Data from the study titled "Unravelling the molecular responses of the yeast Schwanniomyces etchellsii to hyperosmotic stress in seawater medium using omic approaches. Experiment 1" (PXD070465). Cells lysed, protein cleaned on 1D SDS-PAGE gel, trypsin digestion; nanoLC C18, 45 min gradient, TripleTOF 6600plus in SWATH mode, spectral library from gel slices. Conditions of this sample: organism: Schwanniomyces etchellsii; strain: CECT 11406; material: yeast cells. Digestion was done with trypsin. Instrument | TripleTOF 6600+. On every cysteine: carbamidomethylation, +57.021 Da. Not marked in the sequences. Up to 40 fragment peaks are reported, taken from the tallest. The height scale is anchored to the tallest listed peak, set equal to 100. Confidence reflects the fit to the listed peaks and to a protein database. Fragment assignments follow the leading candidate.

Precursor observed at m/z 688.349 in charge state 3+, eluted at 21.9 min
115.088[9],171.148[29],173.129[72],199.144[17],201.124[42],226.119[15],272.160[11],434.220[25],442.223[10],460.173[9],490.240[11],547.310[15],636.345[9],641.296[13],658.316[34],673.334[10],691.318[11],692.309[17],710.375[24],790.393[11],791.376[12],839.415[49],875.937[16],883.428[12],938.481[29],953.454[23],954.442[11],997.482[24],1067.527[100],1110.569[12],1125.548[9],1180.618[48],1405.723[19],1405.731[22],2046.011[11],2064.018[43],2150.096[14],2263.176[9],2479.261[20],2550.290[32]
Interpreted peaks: y4+ at 434.220; y5+ +L at 547.310; y6+ +Y at 710.375; y7+ +E at 839.415; y8+ +V at 938.481; y9+ +E at 1067.527; y10+ +I at 1180.618; y12+ +PQ at 1405.723; y16++ at 875.937; b2+ +VV at 199.144; b7+ at 658.316; b9+ +PQ at 883.428; b11+ +IE at 1125.548; b7-NH3+ at 641.296; a2+ at 171.148; internal-PQ at 226.119
Plausible peptides:
1. VVNSSGNPQIEVEYLGETK	high
Monoisotopic mass: 2062.0219 Da
Intensity explained: 50%
Backbone bonds with an ion: 10 of 18
Observed mass: 2062.025 Da